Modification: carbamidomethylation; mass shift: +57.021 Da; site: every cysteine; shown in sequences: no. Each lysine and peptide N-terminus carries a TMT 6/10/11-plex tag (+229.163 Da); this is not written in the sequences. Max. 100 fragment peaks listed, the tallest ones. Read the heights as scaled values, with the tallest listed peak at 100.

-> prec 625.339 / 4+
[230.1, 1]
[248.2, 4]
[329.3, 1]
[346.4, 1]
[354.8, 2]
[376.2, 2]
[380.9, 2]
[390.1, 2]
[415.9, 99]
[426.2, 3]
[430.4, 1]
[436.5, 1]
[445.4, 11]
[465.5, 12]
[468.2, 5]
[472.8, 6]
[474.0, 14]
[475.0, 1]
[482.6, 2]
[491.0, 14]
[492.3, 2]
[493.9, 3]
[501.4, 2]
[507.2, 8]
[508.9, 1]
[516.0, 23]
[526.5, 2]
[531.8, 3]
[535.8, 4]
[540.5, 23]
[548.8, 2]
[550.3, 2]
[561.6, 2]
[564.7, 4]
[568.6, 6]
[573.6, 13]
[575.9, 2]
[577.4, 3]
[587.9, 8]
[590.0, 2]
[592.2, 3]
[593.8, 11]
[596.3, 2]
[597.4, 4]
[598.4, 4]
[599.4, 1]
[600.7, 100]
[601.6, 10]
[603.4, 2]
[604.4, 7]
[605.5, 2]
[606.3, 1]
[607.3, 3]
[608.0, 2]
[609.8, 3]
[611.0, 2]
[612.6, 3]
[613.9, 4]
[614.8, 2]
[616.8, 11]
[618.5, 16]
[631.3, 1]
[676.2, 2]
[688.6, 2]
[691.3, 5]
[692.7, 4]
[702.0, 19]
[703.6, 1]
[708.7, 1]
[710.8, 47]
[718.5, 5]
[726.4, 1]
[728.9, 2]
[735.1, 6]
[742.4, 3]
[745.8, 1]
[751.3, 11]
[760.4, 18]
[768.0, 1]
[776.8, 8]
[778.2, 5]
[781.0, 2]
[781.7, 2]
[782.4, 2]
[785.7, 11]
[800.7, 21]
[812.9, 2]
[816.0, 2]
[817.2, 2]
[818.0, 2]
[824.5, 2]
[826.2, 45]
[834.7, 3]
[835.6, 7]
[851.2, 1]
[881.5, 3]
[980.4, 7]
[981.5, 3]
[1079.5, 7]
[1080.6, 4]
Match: VTFNCEVCNDTVPKK
Match confidence: 0.99
PTMs: only the fixed ones
Formula: C100[13C]12H183N24[15N]3O32S2
Monoisotopic mass: 2497.3278 Da
Explained intensity: 47%
Bonds covered: 10 of 14
Protein: UPF0743 protein YCR087C-A (YCR087C-A, P37263)
Protein positions: 2-16
Species: Saccharomyces cerevisiae
Order not shown by the fragments: V1-F3, C8-N9, P13-K14
Peak annotations: y3²⁺ 415.9, y8²⁺ 710.8, b12-H2O²⁺ 826.2, y5²⁺ 516.0, b7²⁺ 540.5, y9²⁺ 760.4, b6²⁺ 491.0, y8³⁺ 474.0, y6²⁺ 573.6, y4²⁺ 465.5, b11²⁺ 785.7, y9³⁺ 507.2, b7 1079.5, b6 980.4, b4 691.3, b7 13C 1080.6, b6 13C 981.5, b3 577.4, y10²⁺ 824.5, y1 376.2

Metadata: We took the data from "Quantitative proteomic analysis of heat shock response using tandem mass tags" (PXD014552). The sample was prepared from Saccharomyces cerevisiae. The fragment scans are low resolution (about ±0.5 m/z).